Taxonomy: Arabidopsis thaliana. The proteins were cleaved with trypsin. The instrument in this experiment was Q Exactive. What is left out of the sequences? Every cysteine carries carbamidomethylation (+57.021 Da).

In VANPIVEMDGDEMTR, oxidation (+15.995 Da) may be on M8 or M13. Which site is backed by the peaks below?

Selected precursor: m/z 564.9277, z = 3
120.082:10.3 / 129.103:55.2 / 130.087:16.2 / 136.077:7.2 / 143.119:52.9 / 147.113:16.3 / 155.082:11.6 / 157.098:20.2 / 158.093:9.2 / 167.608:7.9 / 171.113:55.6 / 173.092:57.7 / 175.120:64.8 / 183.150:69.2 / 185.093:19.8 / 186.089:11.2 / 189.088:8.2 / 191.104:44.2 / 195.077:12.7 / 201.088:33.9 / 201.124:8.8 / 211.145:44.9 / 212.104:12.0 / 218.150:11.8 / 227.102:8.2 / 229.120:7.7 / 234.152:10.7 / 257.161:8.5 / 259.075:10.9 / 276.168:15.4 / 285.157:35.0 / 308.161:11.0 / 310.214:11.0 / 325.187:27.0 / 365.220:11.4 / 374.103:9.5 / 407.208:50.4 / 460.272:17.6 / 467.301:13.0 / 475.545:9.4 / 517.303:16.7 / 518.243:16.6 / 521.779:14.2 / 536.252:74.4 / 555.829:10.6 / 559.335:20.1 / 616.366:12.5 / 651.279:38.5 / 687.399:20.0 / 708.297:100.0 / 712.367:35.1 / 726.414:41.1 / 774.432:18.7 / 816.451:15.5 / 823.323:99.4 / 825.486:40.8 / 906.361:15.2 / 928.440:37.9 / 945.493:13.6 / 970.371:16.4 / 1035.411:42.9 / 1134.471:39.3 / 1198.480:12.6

Modification site M8, peptide VANPIVEM(+15.99)DGDEMTR. There is a fit between y4+ at 536.252, y6+ at 708.297 and y7+ at 823.323 and M8, and none between y4+ at 536.252, y6+ at 708.297 and y7+ at 823.323 and M13.

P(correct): 99%
Interpreted peaks:
143.119 a2+
158.093 y1-NH3+
171.113 b2+
175.120 y1+
257.161 a3+
276.168 y2+
285.157 b3+
310.214 PIV internal
325.187 NPI internal
407.208 y3+
518.243 y4-H2O+
536.252 y4+
651.279 y5+
708.297 y6+
823.323 y7+
906.361 y8-CH4SO+
970.371 y8+
1035.411 y9-CH4SO+
1134.471 y10-CH4SO+
1198.480 y10+